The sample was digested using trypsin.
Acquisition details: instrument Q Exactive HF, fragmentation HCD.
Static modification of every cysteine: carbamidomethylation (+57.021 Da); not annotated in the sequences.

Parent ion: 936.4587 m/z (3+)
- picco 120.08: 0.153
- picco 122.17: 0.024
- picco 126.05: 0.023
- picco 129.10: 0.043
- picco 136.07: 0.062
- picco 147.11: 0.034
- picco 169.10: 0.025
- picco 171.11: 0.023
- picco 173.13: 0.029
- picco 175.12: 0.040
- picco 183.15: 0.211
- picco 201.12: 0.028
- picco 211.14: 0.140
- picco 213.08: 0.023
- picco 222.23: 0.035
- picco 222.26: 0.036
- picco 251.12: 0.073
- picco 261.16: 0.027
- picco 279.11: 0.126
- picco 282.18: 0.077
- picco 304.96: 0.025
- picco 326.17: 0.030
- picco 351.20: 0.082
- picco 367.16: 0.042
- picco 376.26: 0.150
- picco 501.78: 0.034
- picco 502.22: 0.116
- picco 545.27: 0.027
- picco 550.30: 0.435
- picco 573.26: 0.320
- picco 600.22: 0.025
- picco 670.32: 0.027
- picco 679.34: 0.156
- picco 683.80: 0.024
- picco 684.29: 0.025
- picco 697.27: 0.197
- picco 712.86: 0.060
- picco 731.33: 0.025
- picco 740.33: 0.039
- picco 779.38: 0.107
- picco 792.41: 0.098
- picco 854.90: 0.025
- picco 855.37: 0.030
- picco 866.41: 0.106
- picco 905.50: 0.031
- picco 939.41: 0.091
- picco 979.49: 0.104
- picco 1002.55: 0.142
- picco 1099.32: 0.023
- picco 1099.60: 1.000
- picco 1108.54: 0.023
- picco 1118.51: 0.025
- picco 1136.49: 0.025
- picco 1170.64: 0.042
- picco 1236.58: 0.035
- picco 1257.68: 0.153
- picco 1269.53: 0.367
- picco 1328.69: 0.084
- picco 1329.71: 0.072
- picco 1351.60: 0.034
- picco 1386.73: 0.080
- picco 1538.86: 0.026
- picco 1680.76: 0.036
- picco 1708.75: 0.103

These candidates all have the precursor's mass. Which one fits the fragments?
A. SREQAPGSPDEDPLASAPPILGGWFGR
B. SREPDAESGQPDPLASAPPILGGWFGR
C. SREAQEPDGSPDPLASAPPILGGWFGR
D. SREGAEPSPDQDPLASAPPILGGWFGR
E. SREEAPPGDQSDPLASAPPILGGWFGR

The answer is E, SREEAPPGDQSDPLASAPPILGGWFGR. Match counts for b and y ions: 18 for A, 17 for B, 17 for C, 18 for D and 21 for E.

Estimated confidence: confident
What each peak is: 120.08 -> F immonium, 169.10 -> int AP, 171.11 -> int LG, 175.12 -> y1, 183.15 -> int PL-28, 211.14 -> int PL, 213.08 -> int DP, 282.18 -> int PLA, 326.17 -> int DPL, 367.16 -> int PPGD, 501.78 -> y9^2, 502.22 -> b4, 545.27 -> a5, 550.30 -> y10^2, 573.26 -> b5, 600.22 -> int PGDQSD, 670.32 -> b6, 679.34 -> y6, 683.80 -> b13^2, 731.33 -> b14-18^2, 740.33 -> b14^2, 792.41 -> y7, 854.90 -> b17^2, 905.50 -> y8, 939.41 -> b9, 1002.55 -> y9, 1099.60 -> y10, 1136.49 -> b11-18, 1170.64 -> y11, 1257.68 -> y12, 1269.53 -> b12, 1328.69 -> y13, 1538.86 -> y15, 1708.75 -> b17
Likely co-fragmented peptide: MFLEDQELSPFSSWR (2+), giving 279.11 -> b2, 779.38 -> y6, 866.41 -> y7, 979.49 -> y8, 1108.54 -> y9